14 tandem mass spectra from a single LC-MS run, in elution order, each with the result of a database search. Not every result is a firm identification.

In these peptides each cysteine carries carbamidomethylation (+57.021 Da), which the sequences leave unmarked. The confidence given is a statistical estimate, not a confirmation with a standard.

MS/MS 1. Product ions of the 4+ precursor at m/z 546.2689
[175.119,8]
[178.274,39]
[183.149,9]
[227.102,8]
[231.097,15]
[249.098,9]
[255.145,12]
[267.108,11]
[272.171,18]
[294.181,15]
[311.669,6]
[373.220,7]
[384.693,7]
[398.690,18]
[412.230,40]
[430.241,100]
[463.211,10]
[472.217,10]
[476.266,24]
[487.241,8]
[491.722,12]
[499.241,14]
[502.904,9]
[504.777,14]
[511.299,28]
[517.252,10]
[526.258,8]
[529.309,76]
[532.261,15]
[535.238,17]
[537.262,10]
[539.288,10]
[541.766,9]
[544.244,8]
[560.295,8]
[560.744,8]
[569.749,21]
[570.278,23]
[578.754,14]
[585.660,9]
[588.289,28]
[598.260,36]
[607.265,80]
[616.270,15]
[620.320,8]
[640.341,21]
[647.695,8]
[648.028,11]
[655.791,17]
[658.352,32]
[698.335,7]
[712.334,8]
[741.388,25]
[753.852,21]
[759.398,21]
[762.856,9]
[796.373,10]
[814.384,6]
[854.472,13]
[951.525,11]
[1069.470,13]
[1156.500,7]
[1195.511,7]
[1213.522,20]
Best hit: unknown
Precursor neutral mass: 2181.046 Da

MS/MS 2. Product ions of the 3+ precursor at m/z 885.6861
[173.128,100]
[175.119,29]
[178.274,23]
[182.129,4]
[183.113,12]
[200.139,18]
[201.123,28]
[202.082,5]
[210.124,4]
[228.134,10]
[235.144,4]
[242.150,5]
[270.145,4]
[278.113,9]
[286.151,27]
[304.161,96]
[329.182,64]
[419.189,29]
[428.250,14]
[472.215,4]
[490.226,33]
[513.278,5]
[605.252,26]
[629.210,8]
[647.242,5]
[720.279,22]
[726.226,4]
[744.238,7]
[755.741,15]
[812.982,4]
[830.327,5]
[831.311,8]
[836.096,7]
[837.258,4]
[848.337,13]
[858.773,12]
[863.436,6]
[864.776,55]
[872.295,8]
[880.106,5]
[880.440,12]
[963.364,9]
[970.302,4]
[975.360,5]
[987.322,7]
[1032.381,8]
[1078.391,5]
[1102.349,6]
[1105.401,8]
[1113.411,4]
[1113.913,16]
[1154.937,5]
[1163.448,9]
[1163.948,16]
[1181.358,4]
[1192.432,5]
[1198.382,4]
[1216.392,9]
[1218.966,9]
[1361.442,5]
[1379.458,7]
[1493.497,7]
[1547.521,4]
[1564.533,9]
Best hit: SIQVYNSNNAANYNDDQDDADER plus an aluminium ion in place of three protons (+23.958 Da), site not determined, probability 90%
Precursor neutral mass: 2654.036 Da
Annotated peaks:
173.128	a2
175.119	y1
183.113	b2-H2O
200.139	internal QV-CO
201.123	b2
202.082	internal NS
228.134	internal QV
242.150	internal IQ
278.113	internal YN
286.151	y2-H2O
304.161	y2
329.182	b3
419.189	y3
428.250	b4
472.215	y4-H2O
490.226	y4
605.252	y5
720.279	y6
830.327	y7-H2O
831.311	y7-NH3
848.337	y7
963.364	y8
1102.349	y9
1105.401	y19-H2O++
1154.937	y20-H2O++
1198.382	y10-H2O
1216.392	y10
1218.966	y21-H2O++
1361.442	y11-H2O
1379.458	y11
1493.497	y12
1547.521	y13-NH3
1564.533	y13

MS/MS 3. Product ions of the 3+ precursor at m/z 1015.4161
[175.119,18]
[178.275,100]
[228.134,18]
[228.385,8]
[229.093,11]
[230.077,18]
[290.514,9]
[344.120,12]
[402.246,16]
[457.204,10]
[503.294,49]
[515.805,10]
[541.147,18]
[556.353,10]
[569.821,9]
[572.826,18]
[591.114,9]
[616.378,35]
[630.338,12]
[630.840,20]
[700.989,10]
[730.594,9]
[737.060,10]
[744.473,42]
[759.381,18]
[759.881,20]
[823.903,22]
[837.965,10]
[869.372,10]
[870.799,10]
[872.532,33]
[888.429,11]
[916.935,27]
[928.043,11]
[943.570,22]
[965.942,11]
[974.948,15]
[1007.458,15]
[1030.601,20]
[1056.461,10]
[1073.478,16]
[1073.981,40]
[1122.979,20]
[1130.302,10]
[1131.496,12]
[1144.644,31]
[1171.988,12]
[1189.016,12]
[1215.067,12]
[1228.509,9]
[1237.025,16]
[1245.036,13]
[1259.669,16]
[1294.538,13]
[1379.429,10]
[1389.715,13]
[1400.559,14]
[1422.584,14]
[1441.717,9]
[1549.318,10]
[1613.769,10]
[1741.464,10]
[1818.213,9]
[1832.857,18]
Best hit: INNDNNDDT[+79.9663]DGEEEEDNSAQKLTNLR with an M+1 precursor, probability 90%; INNDN[+0.9840]NDDT[+79.9663]DGEEEEDNSAQKLTNLR, probability 5%
Formula: C115H184N37O58P
Monoisotopic mass: 3042.2324 Da
Bond coverage: 16 of 25
Precursor neutral mass: 3043.226 Da (M+1 peak)
Annotated peaks for the first candidate:
175.119	y1
228.134	b2
229.093	internal NN
230.077	internal ND
344.120	internal NND
402.246	y3
457.204	b4
503.294	y4
515.805	y9++
572.826	y10++
616.378	y5
630.338	y11++
630.840	y11++ 13C
744.473	y6
759.381	y13++
759.881	y13++ 13C
823.903	y14++
872.532	y7
888.429	y15++
916.935	y16++
943.570	y8
965.942	y17-NH3++
1030.601	y9
1073.478	y19-H3PO4++
1073.981	y19-H3PO4++ 13C
1144.644	y10
1245.036	y22-H3PO4++
1259.669	y11
1379.429	b12-H2O
1832.857	y16

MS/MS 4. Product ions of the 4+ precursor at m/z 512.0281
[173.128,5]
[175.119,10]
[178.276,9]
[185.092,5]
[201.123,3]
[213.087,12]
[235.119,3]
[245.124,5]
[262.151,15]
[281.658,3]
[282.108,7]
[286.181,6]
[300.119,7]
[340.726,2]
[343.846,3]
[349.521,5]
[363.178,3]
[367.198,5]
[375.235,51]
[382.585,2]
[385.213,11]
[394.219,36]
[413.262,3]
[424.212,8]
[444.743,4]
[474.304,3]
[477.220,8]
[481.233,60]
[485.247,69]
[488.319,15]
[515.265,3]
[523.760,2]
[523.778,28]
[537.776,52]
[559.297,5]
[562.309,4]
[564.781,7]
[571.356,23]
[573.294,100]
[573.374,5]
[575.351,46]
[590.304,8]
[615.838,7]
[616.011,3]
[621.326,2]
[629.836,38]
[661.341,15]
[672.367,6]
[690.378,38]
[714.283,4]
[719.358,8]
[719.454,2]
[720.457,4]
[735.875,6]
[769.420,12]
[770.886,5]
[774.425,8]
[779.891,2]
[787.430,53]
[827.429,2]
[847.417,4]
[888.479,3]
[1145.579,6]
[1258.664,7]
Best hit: VNRDPHQNIALPDSLLSR, probability 99%
Formula: C87H145N29O28
Monoisotopic mass: 2044.0814 Da
Bond coverage: 14 of 17
Precursor neutral mass: 2044.083 Da
Annotated peaks:
173.128	internal SL-CO
175.119	y1
185.092	internal DP-CO
201.123	internal SL
213.087	internal DP
235.119	internal PH
245.124	y2-NH3
262.151	y2
282.108	internal PDS-H2O
300.119	internal PDS
363.178	internal PHQ
375.235	y3
385.213	y7-H2O++
394.219	y7++
424.212	b7++
477.220	internal PHQN
481.233	b8++
485.247	b4
488.319	y4
537.776	b9++
559.297	y15+++
564.781	b10-NH3++
573.294	b10++
575.351	y5
590.304	internal PHQNI
621.326	b11-NH3++
629.836	b11++
661.341	internal PHQNIA
672.367	y6-H2O
690.378	y6
719.358	b6
735.875	b13++
769.420	y7-H2O
787.430	y7
847.417	b7
1145.579	b10
1258.664	b11

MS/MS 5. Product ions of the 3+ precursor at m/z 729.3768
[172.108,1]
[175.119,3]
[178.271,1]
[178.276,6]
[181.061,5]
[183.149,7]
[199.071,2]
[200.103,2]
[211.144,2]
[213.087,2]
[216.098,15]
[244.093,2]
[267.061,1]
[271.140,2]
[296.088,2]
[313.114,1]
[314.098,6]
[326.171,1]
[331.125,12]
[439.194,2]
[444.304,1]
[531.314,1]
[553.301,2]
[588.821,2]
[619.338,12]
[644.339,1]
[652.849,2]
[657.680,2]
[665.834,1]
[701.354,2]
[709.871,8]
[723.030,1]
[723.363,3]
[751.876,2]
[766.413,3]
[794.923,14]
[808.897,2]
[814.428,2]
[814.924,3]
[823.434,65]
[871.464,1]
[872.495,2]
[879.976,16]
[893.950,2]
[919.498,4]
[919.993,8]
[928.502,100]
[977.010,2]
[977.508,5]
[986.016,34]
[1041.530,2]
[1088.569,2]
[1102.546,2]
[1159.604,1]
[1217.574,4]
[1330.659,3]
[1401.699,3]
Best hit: SQDPIGGLNQASGTSLSEIRR, probability 99%
Formula: C89H152N30O34
Monoisotopic mass: 2185.1087 Da
Bond coverage: 12 of 20
Precursor neutral mass: 2185.109 Da
Annotated peaks:
172.108	internal QA-CO
175.119	y1
183.149	internal PI-CO
199.071	b2-NH3
200.103	internal QA
211.144	internal PI
213.087	internal DP
216.098	b2
244.093	internal QD
313.114	b3-H2O
314.098	b3-NH3
326.171	internal DPI
331.125	b3
444.304	y3
553.301	y10++
588.821	y11++
619.338	y18+++
644.339	y12-NH3++
652.849	y12++
657.680	y19+++
701.354	y13-NH3++
709.871	y13++
766.413	y14++
794.923	y15++
814.428	y16-H2O++
814.924	y16-NH3++
823.434	y16++
871.464	y17-NH3++
879.976	y17++
919.498	y18-H2O++
919.993	y18-NH3++
928.502	y18++
977.010	y19-H2O++
977.508	y19-NH3++
986.016	y19++
1041.530	y20-NH3++
1088.569	y10-NH3
1159.604	y11-NH3
1401.699	y13-NH3

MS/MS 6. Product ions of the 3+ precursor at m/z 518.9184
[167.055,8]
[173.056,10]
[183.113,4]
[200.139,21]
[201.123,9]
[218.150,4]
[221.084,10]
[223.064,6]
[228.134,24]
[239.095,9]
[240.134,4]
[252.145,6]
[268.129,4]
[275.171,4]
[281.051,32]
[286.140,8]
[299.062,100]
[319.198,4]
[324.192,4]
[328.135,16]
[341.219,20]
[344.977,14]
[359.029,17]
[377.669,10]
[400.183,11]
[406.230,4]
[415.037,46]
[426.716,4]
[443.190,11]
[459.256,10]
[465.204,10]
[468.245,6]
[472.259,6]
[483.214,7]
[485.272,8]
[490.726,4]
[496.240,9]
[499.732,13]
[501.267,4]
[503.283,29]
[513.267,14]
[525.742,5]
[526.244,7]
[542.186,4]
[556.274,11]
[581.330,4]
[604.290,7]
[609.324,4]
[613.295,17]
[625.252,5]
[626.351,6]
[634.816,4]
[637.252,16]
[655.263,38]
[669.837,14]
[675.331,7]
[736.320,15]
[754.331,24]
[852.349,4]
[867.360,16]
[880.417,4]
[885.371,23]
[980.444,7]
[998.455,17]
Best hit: no reliable match
Precursor neutral mass: 1553.733 Da

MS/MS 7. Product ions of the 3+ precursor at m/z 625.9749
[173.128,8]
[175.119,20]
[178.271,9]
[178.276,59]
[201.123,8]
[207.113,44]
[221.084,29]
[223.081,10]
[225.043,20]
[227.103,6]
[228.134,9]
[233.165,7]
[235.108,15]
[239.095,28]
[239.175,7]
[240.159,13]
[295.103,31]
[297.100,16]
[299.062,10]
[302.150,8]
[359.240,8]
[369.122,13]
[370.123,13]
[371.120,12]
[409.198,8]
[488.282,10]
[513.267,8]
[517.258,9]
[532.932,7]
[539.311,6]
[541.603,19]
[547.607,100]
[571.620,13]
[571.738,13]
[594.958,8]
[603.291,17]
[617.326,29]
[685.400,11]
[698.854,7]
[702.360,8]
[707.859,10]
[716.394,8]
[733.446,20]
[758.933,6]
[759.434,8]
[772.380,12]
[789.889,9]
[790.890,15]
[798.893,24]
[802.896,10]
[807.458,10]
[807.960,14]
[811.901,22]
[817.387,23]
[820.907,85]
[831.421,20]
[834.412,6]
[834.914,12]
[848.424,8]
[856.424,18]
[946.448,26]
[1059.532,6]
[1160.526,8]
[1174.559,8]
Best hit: RLADM[+15.9949]VDIDDVEEALR, probability 99%
Formula: C77H130N22O30S
Monoisotopic mass: 1874.9044 Da
Bond coverage: 10 of 15
Precursor neutral mass: 1874.903 Da
Annotated peaks:
175.119	y1
302.150	b5++
359.240	y3
409.198	b7++
488.282	y4
603.291	b5
617.326	y5
702.360	b6
716.394	y6
817.387	b7
831.421	y7
946.448	y8
1059.532	y9
1160.526	b10
1174.559	y10

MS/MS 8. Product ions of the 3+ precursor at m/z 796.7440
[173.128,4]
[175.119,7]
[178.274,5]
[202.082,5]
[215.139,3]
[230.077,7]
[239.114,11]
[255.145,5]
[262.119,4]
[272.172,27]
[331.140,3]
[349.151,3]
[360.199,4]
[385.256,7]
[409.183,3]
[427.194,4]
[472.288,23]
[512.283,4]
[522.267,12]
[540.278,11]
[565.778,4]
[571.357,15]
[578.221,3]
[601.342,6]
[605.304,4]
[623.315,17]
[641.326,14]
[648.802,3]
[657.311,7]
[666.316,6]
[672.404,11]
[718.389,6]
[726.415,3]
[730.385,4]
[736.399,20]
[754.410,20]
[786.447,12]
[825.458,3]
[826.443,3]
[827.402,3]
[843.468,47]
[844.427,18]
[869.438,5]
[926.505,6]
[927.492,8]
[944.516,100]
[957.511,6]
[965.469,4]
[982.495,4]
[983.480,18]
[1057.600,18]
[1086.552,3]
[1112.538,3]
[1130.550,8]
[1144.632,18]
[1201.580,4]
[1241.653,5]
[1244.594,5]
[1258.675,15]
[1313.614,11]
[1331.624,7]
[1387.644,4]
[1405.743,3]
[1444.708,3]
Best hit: HTTSITIN[+0.9840]NFNSITGNTVSLPR, probability 95%
Formula: C102H166N30O36
Monoisotopic mass: 2387.2081 Da
Bond coverage: 19 of 21
Precursor neutral mass: 2387.210 Da
Annotated peaks:
175.119	y1
202.082	internal NS
215.139	internal IT
230.077	internal N[+0.9840]N
239.114	b2
255.145	y2-NH3
262.119	internal NF
272.172	y2
331.140	internal FNS-H2O
349.151	internal FNS
385.256	y3
409.183	b4-H2O
427.194	b4
472.288	y4
512.283	a5
522.267	b5-H2O
540.278	b5
565.778	b10++
571.357	y5
623.315	b6-H2O
641.326	b6
657.311	b12-H2O++
666.316	b12++
672.404	y6
726.415	a7
736.399	b7-H2O
754.410	b7
786.447	y7
825.458	y8-H2O
826.443	y8-NH3
843.468	y8
869.438	b8
926.505	y9-H2O
927.492	y9-NH3
944.516	y9
965.469	b9-H2O
983.480	b9
1057.600	y10
1112.538	b10-H2O
1130.550	b10
1144.632	y11
1241.653	y12-NH3
1244.594	b11
1258.675	y12
1313.614	b12-H2O
1331.624	b12
1405.743	y13
1444.708	b13

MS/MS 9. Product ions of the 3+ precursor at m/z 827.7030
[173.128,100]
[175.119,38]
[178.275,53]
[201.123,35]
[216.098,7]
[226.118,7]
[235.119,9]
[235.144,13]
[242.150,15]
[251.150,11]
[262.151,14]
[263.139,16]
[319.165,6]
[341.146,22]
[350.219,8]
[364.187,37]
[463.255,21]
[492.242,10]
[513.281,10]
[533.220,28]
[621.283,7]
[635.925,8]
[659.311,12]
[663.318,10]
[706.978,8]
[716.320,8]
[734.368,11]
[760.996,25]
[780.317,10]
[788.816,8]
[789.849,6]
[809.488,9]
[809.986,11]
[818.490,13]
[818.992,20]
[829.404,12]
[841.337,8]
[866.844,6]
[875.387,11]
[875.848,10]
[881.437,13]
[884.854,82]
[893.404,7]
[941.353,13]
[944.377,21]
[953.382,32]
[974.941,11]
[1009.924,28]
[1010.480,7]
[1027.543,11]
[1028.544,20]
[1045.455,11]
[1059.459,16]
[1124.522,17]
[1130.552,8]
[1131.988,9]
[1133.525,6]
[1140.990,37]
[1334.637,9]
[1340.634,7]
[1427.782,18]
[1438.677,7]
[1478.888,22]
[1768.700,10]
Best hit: TVYVIHPNCEVLDQLEPQDSS, carrying a calcium ion in place of two protons (+37.947 Da) at an undetermined site, probability 40%
Precursor neutral mass: 2480.087 Da
Annotated peaks:
173.128	a2
201.123	b2
341.146	internal PQD
350.219	internal VIH
364.187	b3
463.255	b4
513.281	internal YVIH
533.220	y5
760.996	y19+++
789.849	b13++
944.377	y16-H2O++
953.382	y16++
974.941	b16++
1009.924	y17++
1059.459	y18++
1131.988	y19-H2O++
1140.990	y19++
1768.700	y15

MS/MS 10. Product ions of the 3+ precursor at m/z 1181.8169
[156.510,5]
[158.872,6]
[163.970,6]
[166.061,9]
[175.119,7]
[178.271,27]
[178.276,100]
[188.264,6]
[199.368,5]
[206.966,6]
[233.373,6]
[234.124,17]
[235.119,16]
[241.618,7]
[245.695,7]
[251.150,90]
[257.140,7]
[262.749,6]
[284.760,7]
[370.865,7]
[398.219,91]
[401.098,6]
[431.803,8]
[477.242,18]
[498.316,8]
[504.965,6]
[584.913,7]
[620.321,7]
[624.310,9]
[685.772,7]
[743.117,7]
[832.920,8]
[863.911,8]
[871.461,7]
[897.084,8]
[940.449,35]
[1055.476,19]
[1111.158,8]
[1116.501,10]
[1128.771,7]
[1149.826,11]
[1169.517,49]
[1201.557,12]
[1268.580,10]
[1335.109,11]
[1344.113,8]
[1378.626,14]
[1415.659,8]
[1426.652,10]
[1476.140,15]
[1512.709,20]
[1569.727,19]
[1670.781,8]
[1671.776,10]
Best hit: LHFPSS[+79.9663]S[+79.9663]QPHVS[+79.9663]NSQTGPFVNDSTQFSSQR, probability 20%; LHFPS[+79.9663]S[+79.9663]SQPHVS[+79.9663]NSQTGPFVNDSTQFSSQR, probability 15%; LHFPS[+79.9663]SS[+79.9663]QPHVS[+79.9663]NSQTGPFVNDSTQFSSQR, probability 15%; LHFPSS[+79.9663]S[+79.9663]QPHVSNS[+79.9663]QTGPFVNDSTQFSSQR, probability 10%
Precursor neutral mass: 3542.429 Da
Annotated peaks for the first candidate:
175.119	y1
235.119	internal PH
251.150	b2
398.219	b3
477.242	y4
624.310	y5
940.449	y8
1055.476	y9
1169.517	y10
1201.557	y22-H3PO4++
1268.580	y11
1415.659	y12
1512.709	y13
1569.727	y14
1670.781	y15
1671.776	y15 13C

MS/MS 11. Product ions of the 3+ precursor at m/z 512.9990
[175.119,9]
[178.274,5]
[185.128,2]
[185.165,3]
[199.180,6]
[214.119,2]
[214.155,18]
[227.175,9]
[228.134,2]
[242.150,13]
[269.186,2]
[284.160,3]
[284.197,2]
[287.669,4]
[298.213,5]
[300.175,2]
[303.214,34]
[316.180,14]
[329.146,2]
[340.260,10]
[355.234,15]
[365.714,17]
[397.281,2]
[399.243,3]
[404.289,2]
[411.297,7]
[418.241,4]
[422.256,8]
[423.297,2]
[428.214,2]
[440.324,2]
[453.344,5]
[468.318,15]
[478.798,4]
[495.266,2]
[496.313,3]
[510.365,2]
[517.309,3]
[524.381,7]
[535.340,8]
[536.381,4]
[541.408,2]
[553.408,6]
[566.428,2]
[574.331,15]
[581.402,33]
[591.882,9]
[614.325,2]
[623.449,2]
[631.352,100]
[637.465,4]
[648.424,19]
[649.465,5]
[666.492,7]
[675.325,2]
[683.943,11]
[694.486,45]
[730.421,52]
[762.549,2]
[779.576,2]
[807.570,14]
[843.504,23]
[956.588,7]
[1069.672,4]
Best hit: K[+42.0106]ALLLLLVGGVDKR, probability 75%; [+42.0106]-KALLLLLVGGVDKR, probability 15%
Precursor neutral mass: 1535.975 Da
Annotated peaks for the first candidate:
175.119	y1
185.128	internal AL
199.180	internal LL-CO
214.119	internal VGG
214.155	a2
227.175	internal LL
242.150	b2
287.669	y5++
298.213	internal ALL
303.214	y2
316.180	y6++
329.146	internal GGVD
340.260	internal LLL
355.234	b3
365.714	y7++
404.289	b7++
411.297	internal ALLL
418.241	y3
422.256	y8++
440.324	a4
453.344	internal LLLL
468.318	b4
478.798	y9++
517.309	y4
535.340	y10++
553.408	a5
574.331	y5
581.402	b5
591.882	y11++
614.325	y6-NH3
631.352	y6
648.424	y12++
666.492	a6
683.943	y13++
694.486	b6
730.421	y7
779.576	a7
807.570	b7
843.504	y8
956.588	y9
1069.672	y10

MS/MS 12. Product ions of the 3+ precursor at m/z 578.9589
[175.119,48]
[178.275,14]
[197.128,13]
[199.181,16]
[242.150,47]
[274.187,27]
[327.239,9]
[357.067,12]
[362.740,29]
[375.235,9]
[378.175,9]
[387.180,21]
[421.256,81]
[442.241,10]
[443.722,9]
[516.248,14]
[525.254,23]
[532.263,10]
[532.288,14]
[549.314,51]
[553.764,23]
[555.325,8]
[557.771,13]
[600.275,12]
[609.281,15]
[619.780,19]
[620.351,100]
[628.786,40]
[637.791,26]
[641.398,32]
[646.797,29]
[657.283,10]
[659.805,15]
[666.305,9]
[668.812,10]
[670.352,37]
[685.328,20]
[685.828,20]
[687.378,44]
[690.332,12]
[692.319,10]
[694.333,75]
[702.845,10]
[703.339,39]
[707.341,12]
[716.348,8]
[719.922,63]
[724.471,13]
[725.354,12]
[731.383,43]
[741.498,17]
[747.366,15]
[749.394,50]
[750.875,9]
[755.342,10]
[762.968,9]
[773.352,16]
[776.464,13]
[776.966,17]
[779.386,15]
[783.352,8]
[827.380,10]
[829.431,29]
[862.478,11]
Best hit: AGLLTETYLEAQFVR + an aluminium ion in place of three protons (+23.958 Da) (site open), probability 90%
Precursor neutral mass: 1733.855 Da
Annotated peaks:
175.119	y1
242.150	b3
274.187	y2
378.175	y6-H2O++
387.180	y6++
421.256	y3
443.722	y7++
516.248	y8-H2O++
525.254	y8++
532.288	y4-NH3
549.314	y4
620.351	y5
747.366	y12++
755.342	y6-H2O
773.352	y6

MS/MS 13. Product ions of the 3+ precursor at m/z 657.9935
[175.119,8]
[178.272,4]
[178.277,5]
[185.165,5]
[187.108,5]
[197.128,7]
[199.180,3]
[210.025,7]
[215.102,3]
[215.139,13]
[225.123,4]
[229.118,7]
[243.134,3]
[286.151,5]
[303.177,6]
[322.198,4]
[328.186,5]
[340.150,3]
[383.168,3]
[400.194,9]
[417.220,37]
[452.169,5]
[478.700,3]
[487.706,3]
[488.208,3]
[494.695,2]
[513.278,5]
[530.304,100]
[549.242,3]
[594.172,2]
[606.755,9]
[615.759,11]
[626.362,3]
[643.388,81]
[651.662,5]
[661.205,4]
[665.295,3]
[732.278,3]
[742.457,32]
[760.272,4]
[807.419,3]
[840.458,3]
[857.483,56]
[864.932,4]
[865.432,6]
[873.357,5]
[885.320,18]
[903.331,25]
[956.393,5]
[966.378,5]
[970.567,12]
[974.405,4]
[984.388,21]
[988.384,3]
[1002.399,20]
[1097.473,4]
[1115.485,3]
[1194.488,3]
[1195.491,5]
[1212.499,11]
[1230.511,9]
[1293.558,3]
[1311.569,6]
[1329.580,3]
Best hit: EIDYKDDVLDVILNQR + an aluminium ion in place of three protons (+23.958 Da) (site open), probability 90%
Precursor neutral mass: 1970.959 Da
Annotated peaks:
175.119	y1
187.108	internal DV-CO
215.102	internal DV
215.139	a2
225.123	b2-H2O
229.118	internal ID
243.134	b2
286.151	y2-NH3
303.177	y2
322.198	y5++
328.186	internal DVL
340.150	b3-H2O
400.194	y3-NH3
417.220	y3
452.169	b7++
513.278	y4-NH3
530.304	y4
549.242	b9-H2O++
606.755	b10-H2O++
615.759	b10++
626.362	y5-NH3
643.388	y5
665.295	b11++
742.457	y6
840.458	y7-NH3
857.483	y7
885.320	b7-H2O
903.331	b7
970.567	y8
974.405	a8
984.388	b8-H2O
1002.399	b8
1097.473	b9-H2O
1115.485	b9
1212.499	b10-H2O
1230.511	b10
1311.569	b11-H2O
1329.580	b11

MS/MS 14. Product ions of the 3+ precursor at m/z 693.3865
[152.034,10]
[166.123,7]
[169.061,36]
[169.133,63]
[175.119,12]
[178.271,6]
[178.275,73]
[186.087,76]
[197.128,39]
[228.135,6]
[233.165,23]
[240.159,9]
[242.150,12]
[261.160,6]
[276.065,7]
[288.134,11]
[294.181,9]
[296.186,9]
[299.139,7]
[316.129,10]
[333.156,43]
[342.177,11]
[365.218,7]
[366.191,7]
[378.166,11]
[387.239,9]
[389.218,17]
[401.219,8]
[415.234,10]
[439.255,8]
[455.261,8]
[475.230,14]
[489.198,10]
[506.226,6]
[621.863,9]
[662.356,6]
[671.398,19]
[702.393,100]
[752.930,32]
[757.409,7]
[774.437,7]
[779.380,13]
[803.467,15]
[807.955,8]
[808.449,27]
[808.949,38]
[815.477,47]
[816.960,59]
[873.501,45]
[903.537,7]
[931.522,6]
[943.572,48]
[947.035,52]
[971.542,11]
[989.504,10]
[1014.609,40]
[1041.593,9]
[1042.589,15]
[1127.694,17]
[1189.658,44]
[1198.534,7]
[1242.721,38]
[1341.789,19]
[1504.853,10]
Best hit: GQFIQYVDLAKLPLW[+31.9898]VR, probability 85%
Formula: C99H152N24O25
Monoisotopic mass: 2077.1360 Da
Bond coverage: 12 of 16
Precursor neutral mass: 2077.138 Da
Annotated peaks:
169.061	b2-NH3
175.119	y1
186.087	b2
233.165	internal FI-CO
242.150	internal IQ
261.160	internal FI
316.129	b3-NH3
333.156	b3
378.166	internal YVD
389.218	internal QFI
475.230	y3-NH3
506.226	internal QYVD
621.863	y10++
671.398	y11++
702.393	y5
752.930	y12++
807.955	y13-H2O++
808.449	y13-NH3++
808.949	y13-NH3++ 13C
815.477	y6
816.960	y13++
873.501	y14++
943.572	y7
947.035	y15++
1014.609	y8
1127.694	y9
1242.721	y10
1341.789	y11
1504.853	y12

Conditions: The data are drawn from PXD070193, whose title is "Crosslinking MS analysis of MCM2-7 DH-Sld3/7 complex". The sample was taken from Saccharomyces cerevisiae. Experimental condition: run type: fraction series; material: purified MCM2-7 double hexamer-Sld3/Sld7 protein complex; treatment: BS3 crosslinking; dose: 5 mM BS3; extract: tryptic peptides, size exclusion enriched crosslinked peptides; fraction: SEC fraction 9. Protease: trypsin. Instrument for these spectra: Orbitrap Fusion Lumos.